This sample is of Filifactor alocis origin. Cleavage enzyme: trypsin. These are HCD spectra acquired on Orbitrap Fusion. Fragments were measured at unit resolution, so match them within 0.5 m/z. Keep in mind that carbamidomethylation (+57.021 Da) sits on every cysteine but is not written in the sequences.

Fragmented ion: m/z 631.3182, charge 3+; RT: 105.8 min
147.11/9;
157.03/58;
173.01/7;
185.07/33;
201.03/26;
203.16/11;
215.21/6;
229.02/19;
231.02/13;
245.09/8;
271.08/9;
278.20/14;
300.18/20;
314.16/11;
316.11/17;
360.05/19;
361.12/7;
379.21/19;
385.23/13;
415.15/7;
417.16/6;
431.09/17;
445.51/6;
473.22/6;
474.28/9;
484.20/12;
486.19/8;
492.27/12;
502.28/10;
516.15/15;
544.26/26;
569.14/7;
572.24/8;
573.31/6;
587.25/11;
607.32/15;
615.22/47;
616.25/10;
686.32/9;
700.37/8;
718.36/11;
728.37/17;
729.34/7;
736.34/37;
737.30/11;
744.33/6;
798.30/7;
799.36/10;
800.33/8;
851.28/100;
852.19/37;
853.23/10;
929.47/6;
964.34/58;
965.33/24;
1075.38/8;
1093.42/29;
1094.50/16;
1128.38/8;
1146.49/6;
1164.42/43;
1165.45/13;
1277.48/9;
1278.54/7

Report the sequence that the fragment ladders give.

At charge 3+, a precursor m/z of 631.3182 gives a neutral mass of 1890.933 Da.

y ladder, starting at 19.018 for water plus a proton, read from the C-terminus:
y1 147.11: +128.09 = K/Q
y2 278.20: +131.09 = M
y3 379.21: +101.01 = T
y4 492.27: +113.06 = L/I
y5 607.32: +115.05 = D
y6 736.34: +129.02 = E
y7 851.28: +114.94 = D
y8 964.34: +113.06 = L/I
y9 1093.42: +129.08 = E
y10 1164.42: +71.00 = A
y11 1277.48: +113.06 = L/I
The gap from the last y ion to the whole peptide (MH+) is 614.46, which corresponds to a gap of unknown composition

b series, N-terminal residue first, counted from a proton (1.007):
b2 185.07: +184.06 = possibly A + L/I, or P + S (order not shown)
b3 316.11: +131.04 = M
b4 415.15: +99.04 = V
b5 544.26: +129.11 = E
b6 615.22: +70.96 = A
b7 728.37: +113.15 = L/I
b8 799.36: +70.99 = A

The steps fix [gap 184.06]MVEALAELDEDLTM(K/Q), where a mass stands for residues that they leave open. Read L as L or I.

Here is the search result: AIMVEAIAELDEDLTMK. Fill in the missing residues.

AI accounts for the 184.06 gap (calc. 184.121).
The whole peptide comes to 1890.932 Da, against 1890.933 measured.

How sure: 99%
Ions assigned:
147.11,y1
157.03,a2
185.07,b2
278.20,y2
316.11,b3
379.21,y3
415.15,b4
492.27,y4
544.26,b5
587.25,a6
607.32,y5
615.22,b6
616.25,b6 iso1
700.37,a7
718.36,y6-H2O
728.37,b7
729.34,b7 iso1
736.34,y6
737.30,y6 iso1
799.36,b8
851.28,y7
852.19,y7 iso1
964.34,y8
965.33,y8 iso1
1075.38,y9-H2O
1093.42,y9
1094.50,y9 iso1
1146.49,y10-H2O
1164.42,y10
1165.45,y10 iso1
1277.48,y11
1278.54,y11 iso1